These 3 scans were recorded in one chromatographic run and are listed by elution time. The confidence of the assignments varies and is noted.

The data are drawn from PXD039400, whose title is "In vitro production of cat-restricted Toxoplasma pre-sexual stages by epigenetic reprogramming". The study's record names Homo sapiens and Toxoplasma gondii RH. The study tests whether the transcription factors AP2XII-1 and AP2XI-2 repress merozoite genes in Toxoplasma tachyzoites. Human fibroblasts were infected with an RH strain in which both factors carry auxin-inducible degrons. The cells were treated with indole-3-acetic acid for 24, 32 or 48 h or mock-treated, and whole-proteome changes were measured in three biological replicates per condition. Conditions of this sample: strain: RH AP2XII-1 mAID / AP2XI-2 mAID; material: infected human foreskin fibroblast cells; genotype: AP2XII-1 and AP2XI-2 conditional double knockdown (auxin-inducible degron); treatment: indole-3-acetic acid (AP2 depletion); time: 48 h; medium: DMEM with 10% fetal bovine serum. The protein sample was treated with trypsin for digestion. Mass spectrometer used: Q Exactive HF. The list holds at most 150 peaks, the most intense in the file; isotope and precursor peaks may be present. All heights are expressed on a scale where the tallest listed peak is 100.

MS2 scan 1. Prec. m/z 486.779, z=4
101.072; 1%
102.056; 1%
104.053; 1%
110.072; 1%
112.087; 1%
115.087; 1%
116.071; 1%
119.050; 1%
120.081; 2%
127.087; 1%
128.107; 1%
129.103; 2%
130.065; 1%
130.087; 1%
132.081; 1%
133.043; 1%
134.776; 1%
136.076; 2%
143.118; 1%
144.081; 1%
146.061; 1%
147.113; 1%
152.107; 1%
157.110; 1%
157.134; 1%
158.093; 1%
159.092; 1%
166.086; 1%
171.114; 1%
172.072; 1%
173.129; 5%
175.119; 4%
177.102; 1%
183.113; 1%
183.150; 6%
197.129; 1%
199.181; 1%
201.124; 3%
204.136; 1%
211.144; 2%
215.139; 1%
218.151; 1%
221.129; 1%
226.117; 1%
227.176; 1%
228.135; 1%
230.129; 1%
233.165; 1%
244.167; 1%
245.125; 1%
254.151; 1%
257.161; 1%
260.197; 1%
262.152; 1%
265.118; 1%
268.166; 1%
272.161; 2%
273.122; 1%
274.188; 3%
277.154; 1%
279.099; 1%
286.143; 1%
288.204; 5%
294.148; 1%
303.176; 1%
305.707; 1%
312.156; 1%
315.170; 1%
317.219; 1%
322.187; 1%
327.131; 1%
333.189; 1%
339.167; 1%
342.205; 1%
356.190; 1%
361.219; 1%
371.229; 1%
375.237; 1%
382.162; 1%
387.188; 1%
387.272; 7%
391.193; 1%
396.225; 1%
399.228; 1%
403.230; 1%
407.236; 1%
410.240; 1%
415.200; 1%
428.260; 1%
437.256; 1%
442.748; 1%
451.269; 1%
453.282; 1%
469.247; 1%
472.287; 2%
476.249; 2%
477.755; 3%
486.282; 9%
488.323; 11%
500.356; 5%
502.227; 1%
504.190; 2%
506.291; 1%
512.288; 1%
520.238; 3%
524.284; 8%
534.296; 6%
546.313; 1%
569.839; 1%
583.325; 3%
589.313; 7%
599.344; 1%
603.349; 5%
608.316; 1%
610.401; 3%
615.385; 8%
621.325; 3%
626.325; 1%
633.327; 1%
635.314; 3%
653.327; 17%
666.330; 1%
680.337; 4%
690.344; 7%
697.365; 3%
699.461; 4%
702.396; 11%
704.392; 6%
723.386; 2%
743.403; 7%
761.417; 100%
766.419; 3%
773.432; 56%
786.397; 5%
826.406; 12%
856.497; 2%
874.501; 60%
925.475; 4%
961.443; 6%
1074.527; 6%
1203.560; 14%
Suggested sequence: IKEISQRPDVYDLLVR
Reliability: 90%
Modified residues: none | Calculated mass: 1943.0840 Da | Organism: Toxoplasma gondii | Neutral mass: 1943.087 Da
Annotated peaks: 175.119: y(1); 274.188: y(2); 387.272: y(3); 500.356: y(4); 615.385: y(5); 371.229: b(3); 428.260: b(7)++; 534.296: b(9)++; 157.110: y(1)-H2O; 158.093: y(1)-NH3; 257.161: y(2)-NH3; 761.417: y(6)-NH3; 312.156: internal-PDV; 342.205: internal-DLL; 101.072: immonium Q; 102.056: immonium E; 112.087: immonium R-NH3; 136.076: immonium Y

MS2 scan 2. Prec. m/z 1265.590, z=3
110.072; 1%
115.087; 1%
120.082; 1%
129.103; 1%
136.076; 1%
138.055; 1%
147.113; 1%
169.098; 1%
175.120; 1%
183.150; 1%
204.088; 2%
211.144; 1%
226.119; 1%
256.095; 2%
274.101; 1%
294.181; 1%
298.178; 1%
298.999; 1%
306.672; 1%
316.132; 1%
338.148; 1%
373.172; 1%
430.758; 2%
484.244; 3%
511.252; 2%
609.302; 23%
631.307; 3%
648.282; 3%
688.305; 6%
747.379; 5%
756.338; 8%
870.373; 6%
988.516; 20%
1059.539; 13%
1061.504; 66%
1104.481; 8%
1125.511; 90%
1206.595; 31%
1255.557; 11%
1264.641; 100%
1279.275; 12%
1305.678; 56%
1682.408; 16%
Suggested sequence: none found
Neutral mass: 3793.748 Da

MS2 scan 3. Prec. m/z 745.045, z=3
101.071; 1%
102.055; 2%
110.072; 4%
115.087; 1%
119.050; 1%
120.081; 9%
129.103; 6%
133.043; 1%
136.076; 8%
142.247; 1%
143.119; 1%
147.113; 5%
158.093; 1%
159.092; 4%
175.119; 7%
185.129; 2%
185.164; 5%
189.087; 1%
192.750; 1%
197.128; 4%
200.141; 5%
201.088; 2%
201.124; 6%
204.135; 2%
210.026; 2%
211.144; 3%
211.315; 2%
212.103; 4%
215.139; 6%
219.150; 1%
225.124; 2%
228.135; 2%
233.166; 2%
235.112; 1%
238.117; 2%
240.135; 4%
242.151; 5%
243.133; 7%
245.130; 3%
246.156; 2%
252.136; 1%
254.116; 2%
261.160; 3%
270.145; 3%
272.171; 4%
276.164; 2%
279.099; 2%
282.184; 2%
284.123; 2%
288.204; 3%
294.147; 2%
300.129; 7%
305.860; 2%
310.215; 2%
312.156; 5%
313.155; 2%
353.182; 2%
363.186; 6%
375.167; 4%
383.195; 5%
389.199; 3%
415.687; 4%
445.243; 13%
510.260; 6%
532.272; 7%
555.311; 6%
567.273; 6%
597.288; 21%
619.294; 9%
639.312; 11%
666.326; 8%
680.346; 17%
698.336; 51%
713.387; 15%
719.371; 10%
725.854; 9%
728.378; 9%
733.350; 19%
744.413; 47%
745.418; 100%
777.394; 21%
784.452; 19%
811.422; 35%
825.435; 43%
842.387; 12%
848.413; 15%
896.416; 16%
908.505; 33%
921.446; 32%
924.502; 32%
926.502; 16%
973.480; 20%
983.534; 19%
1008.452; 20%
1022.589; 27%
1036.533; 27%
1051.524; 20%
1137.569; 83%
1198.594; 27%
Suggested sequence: ELLVSALQELESSTSNSPSNK
Reliability: 55%
Neutral mass: 2232.113 Da
Annotated peaks: 147.113: y(1); 261.160: y(2); 445.243: y(4); 532.272: y(5); 733.350: y(7); 921.446: y(9); 1008.452: y(10); 243.133: b(2); 983.534: b(9); 129.103: y(1)-H2O; 225.124: b(2)-H2O; 102.055: a(1); 215.139: a(2); 101.071: immonium Q